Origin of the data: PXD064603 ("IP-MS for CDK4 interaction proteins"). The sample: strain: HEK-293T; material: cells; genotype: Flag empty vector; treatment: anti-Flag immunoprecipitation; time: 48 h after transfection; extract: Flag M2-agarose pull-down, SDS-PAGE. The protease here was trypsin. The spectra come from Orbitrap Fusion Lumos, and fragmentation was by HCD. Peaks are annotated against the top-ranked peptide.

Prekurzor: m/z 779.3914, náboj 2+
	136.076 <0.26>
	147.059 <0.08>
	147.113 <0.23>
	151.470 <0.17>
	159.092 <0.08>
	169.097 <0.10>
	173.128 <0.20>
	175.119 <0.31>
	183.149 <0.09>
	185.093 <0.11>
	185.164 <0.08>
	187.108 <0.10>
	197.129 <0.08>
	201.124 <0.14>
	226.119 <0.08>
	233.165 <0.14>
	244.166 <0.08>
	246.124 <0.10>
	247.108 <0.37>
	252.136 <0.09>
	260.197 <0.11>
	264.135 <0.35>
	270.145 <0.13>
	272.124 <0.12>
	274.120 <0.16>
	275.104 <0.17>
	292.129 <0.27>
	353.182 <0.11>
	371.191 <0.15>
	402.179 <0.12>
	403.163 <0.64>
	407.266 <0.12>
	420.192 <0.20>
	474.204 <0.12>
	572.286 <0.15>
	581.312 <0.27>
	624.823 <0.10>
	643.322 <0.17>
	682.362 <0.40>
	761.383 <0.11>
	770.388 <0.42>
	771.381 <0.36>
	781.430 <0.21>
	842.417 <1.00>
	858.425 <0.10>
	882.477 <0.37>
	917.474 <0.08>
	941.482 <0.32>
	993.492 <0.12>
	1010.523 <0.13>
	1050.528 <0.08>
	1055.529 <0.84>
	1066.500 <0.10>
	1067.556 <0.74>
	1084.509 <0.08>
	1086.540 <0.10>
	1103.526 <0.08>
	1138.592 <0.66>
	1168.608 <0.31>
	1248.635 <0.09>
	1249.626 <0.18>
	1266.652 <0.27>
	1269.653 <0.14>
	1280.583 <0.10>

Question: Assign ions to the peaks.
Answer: 136.076 [immonium Y]; 147.113 [y1]; 173.128 [int. TV-CO]; 201.124 [int. TV]; 260.197 [y2]; 264.135 [a2]; 274.120 [b2-H2O]; 275.104 [b2-NH3]; 292.129 [b2]; 402.179 [b3-H2O]; 403.163 [b3-NH3]; 407.266 [y3]; 420.192 [b3]; 474.204 [b4-NH3]; 581.312 [y4]; 624.823 [y11-H2O 2+]; 682.362 [y5]; 770.388 [p-H2O 2+]; 781.430 [y6]; 882.477 [y7]; 1050.528 [y9-NH3]; 1067.556 [y9]; 1138.592 [y10]; 1248.635 [y11-H2O]; 1249.626 [y11-NH3]; 1266.652 [y11]; 1280.583 [b11-H2O]

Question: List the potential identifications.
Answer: QYQAGQTVTC(+71.04)FLK
Estimated confidence: 90%

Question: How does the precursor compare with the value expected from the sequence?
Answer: Theoretical m/z = 779.3901, thus error = +1.6 ppm.

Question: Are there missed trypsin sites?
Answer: No.

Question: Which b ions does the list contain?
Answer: b2 and b3.